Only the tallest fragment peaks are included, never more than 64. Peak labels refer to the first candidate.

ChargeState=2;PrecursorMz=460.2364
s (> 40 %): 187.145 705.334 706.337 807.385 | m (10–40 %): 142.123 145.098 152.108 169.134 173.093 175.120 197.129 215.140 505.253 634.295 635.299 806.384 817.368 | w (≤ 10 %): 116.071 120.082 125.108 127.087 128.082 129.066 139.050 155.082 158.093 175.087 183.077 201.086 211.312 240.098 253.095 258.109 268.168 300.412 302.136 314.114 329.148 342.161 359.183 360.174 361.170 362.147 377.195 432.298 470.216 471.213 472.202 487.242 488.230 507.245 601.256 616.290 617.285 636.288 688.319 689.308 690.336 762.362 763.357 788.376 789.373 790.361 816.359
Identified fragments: {"y1": 175.12, "y2": 377.20, "y3": 505.25, "y4": 634.30, "y5": 705.33, "y6": 806.38, "b2": 215.14, "y1-NH3": 158.09, "y2-H2O": 359.18, "y3-H2O": 487.24, "y3-NH3": 488.23, "y4-H2O": 616.29, "y6-H2O": 788.38, "b2-H2O": 197.13, "b3-H2O": 268.17, "a2": 187.15, "int. TAE": 302.14, "int. AEQ": 329.15}
ID: LTAEQW(+15.99)R
Certainty: 0.90
Modified residues: oxidation on W6
Formula: C40H62N12O13
Calculated monoisotopic mass: 918.4559 Da
Order not shown by the fragments: none

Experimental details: Taxon: Homo sapiens. Proteolytic enzyme: trypsin. MS2 spectra: HCD, acquired on Q Exactive.